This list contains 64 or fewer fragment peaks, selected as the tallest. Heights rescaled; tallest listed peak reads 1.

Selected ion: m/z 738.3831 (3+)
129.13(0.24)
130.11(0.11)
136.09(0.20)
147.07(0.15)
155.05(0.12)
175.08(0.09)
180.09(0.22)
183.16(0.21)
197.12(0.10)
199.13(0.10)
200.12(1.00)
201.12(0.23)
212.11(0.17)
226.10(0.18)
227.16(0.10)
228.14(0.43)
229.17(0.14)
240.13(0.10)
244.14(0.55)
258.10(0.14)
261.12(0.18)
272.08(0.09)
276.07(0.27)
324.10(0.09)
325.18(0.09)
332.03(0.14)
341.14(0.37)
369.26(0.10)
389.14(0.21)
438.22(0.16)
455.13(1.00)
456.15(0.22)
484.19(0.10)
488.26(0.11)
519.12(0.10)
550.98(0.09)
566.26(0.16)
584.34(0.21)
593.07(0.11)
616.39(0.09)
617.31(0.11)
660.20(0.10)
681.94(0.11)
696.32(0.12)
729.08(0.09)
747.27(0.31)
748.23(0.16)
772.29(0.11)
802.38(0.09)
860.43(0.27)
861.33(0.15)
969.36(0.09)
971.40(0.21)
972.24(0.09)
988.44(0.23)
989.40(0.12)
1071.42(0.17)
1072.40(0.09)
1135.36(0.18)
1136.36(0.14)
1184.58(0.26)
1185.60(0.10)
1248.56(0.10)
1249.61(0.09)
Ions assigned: y1 147.07, y3++ 180.09, y4 488.26, y15++ 860.43, y18++ 988.44, y19++ 1071.42, b13++ 660.20, y1-H2O 129.13, y5-NH3 584.34, b3-H3PO4 or b4++ 212.11, y3-H2O or b7-H3PO4++ 341.14
Proposed sequence: AS(+79.97)AIARQADIVAALT(+79.97)LEVLK (likely)

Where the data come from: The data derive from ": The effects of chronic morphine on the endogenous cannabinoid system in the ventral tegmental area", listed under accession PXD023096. The sample analysed here came from Rattus norvegicus. Conditions of this sample: strain: Sprague Dawley; material: ventral tegmental area tissue; extract: RIPA lysate, SDS-PAGE in-gel trypsin digest. Instrument = Orbitrap Fusion Lumos. Fragment m/z values are accurate only to about 0.5.